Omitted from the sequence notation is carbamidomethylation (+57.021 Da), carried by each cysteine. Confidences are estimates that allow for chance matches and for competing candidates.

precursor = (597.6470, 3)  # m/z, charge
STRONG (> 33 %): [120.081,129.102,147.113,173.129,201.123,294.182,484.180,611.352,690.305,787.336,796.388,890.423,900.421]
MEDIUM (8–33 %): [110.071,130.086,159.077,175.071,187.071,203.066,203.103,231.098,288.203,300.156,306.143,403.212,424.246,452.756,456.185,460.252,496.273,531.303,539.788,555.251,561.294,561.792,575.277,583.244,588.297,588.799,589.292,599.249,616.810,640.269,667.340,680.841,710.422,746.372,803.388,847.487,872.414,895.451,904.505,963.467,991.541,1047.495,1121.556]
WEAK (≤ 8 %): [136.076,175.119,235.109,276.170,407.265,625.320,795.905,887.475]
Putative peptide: SLVNQQSFQDIKPMR
Est. probability: 95%
Competing matches: n/a
PTMs: none | Elemental formula: C77H127N23O24S | Mass error: +2.6 ppm | Cleavage: one end was not made by the enzyme
What each peak is: 120.081 (F immonium), 173.129 (a2), 175.119 (y1), 201.123 (b2), 403.212 (y3), 531.303 (y4), 561.294 (y9²⁺), 561.792 (y9²⁺ M+1), 616.810 (y10-NH3²⁺), 625.320 (y10²⁺), 680.841 (y11-NH3²⁺), 746.372 (y12²⁺), 795.905 (y13²⁺), 887.475 (y7)

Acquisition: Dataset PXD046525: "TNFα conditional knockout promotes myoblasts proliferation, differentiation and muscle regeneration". Origin (species): Mus musculus. Experimental condition: material: primary myoblasts; genotype: floxed control (Tnf flox); time: 2 days differentiation; extract: cytoplasmic protein fraction. Cleavage enzyme: trypsin. Fragmentation by HCD; spectra measured on Orbitrap Exploris 480.